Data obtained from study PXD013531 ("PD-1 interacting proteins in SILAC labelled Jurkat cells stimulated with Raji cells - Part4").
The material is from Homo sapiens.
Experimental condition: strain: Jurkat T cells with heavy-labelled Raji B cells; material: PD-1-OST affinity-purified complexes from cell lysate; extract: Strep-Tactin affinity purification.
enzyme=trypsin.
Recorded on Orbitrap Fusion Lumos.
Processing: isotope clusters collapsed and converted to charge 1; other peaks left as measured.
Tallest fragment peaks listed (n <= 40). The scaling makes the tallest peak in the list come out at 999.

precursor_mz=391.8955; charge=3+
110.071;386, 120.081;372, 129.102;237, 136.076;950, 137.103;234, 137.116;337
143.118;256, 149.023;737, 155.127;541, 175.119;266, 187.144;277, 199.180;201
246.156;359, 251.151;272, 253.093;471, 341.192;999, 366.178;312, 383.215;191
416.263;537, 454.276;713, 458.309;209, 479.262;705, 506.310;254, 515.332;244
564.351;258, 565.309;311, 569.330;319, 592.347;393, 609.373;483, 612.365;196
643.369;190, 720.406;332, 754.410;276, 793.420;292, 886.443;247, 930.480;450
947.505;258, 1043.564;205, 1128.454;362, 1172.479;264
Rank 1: LLHDLQIGEK(+8)
Certainty: 99%
Lower-ranked matches: none
Formula: C46[13C]6H88N12[15N]2O16
Calculated mass: 1172.6645 Da
Precursor mass error: +0.2 ppm
Backbone bonds with an ion: 6 of 9
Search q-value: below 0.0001
Protein: RNA-binding protein 25 (RBM25, P49756)
Protein positions: 146-155
Residues whose order the peaks leave open: H3-D4, G8-E9
Identified fragments:
155.127: y1 +K(+8)
341.192: y3 +GE
454.276: y4 +I
947.505: y8
479.262: b4
592.347: b5 +L
720.406: b6 +Q
137.116: y1-H2O
565.309: y5-NH3
793.420: y7-NH3
930.480: y8-NH3
1043.564: y9-NH3
199.180: a2
564.351: a5
366.178: LHD internal
110.071: Imm-H